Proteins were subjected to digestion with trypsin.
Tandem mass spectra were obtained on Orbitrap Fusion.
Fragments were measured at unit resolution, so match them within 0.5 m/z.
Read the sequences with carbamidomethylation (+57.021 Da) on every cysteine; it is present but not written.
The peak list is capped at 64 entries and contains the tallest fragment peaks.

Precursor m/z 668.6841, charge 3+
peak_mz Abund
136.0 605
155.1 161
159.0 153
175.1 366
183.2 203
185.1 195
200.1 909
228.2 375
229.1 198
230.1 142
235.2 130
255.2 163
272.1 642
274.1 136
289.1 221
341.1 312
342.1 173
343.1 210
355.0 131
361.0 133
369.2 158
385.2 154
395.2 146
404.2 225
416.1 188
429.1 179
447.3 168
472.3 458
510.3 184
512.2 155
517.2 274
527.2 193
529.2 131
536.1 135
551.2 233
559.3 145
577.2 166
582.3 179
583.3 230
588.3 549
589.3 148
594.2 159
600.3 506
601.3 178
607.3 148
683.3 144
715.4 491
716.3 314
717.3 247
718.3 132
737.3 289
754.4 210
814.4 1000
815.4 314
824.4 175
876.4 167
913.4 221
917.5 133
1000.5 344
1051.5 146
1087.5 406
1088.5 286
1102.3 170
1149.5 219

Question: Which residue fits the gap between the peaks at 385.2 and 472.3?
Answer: The residue mass of serine (S) is 87.0, which matches the gap of 87.1.

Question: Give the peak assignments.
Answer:
ion	m/z
y1	175.1
y2	272.1
y3	385.2
y4	472.3
y5	600.3
y6	715.4
y7	814.4
y8	913.4
y9	1000.5
y10	1087.5
b2	228.2
b3	341.1
b7	683.3
b8	754.4
b9	917.5
y2-NH3	255.2
y5-H2O	582.3
y5-NH3	583.3
a2	200.1
imm. Y	136.0
y5 13C	601.3
y7 13C	815.4
y10 13C	1088.5

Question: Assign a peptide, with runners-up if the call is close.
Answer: NIIGGIDAYSSVVDQSIPR
Estimated confidence: 99%
Alternative assignments: none in contention

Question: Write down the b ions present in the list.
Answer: b2, b3, b7, b8 and b9.